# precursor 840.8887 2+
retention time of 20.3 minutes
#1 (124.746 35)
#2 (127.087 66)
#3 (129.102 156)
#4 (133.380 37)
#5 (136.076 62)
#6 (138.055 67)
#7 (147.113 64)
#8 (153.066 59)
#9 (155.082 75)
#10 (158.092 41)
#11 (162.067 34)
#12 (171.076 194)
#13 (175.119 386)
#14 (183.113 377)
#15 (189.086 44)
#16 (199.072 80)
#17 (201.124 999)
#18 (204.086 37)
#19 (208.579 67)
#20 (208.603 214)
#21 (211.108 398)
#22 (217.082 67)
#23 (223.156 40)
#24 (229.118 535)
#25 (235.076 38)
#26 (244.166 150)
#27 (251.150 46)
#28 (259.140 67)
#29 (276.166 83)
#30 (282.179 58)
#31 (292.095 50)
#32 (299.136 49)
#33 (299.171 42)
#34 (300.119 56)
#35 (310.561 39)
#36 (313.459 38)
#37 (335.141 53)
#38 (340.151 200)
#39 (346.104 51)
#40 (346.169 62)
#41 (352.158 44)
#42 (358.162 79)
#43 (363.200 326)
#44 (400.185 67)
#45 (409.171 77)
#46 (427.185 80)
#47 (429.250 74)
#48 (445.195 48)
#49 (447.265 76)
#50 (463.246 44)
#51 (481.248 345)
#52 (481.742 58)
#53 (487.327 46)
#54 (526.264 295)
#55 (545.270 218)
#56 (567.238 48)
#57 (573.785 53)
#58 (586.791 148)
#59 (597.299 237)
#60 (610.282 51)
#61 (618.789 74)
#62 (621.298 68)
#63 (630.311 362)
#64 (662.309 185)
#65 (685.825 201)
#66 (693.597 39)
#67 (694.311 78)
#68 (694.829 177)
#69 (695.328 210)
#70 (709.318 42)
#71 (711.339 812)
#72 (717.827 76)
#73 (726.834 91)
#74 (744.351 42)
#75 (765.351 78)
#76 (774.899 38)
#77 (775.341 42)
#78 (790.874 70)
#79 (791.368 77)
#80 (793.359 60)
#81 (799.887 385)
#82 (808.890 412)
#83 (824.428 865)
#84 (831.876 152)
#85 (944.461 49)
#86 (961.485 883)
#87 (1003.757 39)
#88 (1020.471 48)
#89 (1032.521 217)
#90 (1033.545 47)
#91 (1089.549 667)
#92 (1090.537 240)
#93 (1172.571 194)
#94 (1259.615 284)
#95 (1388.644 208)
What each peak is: nothing assigned
Proposed peptide: no confident match

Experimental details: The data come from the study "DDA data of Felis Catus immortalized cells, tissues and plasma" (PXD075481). This sample is of Felis catus origin. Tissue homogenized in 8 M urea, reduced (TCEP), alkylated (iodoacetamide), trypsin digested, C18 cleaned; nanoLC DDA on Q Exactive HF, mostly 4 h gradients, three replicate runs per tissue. Sample conditions: material: brain tissue; health: healthy. Enzyme used for proteolysis: trypsin. Instrument: Q Exactive HF (fragmentation by HCD).